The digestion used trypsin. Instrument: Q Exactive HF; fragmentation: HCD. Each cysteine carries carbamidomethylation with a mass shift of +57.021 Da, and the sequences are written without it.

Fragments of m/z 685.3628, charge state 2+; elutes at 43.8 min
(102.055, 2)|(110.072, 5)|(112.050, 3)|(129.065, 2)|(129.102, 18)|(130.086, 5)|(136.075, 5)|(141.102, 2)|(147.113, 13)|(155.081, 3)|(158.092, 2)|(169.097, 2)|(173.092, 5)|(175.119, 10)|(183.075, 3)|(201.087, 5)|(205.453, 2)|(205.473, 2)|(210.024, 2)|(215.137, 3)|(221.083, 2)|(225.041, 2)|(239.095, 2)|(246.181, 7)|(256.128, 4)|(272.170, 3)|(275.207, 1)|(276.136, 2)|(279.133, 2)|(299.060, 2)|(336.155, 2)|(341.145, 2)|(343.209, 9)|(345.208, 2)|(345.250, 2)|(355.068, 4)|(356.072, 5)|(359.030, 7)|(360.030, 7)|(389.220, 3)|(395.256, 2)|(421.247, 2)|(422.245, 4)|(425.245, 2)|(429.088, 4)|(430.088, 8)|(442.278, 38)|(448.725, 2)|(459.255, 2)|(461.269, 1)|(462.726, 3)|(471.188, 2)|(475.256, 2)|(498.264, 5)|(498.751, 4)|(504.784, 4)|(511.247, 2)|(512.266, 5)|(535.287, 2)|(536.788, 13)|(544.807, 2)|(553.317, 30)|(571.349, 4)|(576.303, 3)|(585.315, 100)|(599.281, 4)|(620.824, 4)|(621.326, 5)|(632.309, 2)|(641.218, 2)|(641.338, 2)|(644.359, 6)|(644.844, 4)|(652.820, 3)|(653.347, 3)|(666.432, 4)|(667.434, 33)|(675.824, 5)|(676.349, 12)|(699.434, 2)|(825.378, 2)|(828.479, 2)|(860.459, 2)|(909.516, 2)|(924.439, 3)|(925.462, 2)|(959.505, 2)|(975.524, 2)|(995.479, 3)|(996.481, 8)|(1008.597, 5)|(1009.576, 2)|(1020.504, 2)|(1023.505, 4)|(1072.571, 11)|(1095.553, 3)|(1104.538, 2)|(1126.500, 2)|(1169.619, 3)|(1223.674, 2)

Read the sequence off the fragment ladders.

The precursor at m/z 685.3628, charge 2+, has a neutral mass of 1368.711 Da.

Beginning at water plus a proton (19.018), read the y ions from the C-terminus:
y1 147.113: +128.095 = K
y2 246.181: +99.068 = V
y3 345.250: +99.069 = V
y5 571.349: +226.099 = maybe E + P; order not shown
y6 699.434: +128.085 = K
y7 828.479: +129.045 = E
y8 975.524: +147.045 = M(+15.99)
y9 1072.571: +97.047 = P
y10 1169.619: +97.048 = P
Gap from the last y ion to MH+: 200.10 = maybe A + E, or L/I + S, or T + V; order not shown

So far the sequence reads {200.10}PPM[Oxidation]EK{226.099}VVK, with masses in place of the unread parts.

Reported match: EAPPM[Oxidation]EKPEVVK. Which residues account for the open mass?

The gap of 200.10 is EA, calculated 200.080.
The gap of 226.099 is PE, calculated 226.095.
The whole peptide comes to 1368.696 Da, against 1368.711 measured.

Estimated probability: 90%
Fragment annotation: 102.055 -> a1, 129.102 -> y1-H2O, 130.086 -> y1-NH3, 147.113 -> y1, 173.092 -> a2, 183.075 -> b2-H2O, 201.087 -> b2, 246.181 -> y2, 345.250 -> y3, 471.188 -> internal-PPM[Oxidation]E, 536.788 -> y9^2, 553.317 -> y10-CH4SO^2, 571.349 -> y5, 576.303 -> y10-H2O^2, 585.315 -> y10^2, 599.281 -> internal-PPM[Oxidation]EK, 676.349 -> precursor-H2O^2, 699.434 -> y6, 828.479 -> y7, 975.524 -> y8, 1072.571 -> y9, 1169.619 -> y10